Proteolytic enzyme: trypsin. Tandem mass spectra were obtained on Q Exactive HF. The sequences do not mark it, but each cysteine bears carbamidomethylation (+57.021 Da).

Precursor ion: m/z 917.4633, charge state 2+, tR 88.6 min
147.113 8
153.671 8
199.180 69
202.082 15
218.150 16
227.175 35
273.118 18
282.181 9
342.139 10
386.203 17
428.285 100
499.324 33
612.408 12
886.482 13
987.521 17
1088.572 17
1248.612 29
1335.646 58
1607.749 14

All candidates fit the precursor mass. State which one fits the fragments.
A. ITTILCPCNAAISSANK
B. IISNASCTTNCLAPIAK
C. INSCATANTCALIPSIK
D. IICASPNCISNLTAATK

Pick B, IISNASCTTNCLAPIAK. Ion matches (b and y): 1 for A, 12 for B, 1 for C and 3 for D.

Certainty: near certain
Ions assigned: y1 147.113, a2 199.180, internal SN 202.082, y2 218.150, b2 227.175, internal SNA 273.118, internal LAP 282.181, internal ISNA 386.203, y4 428.285, y5 499.324, y6 612.408, y8 886.482, y9 987.521, y10 1088.572, y11 1248.612, y12 1335.646, y15 1607.749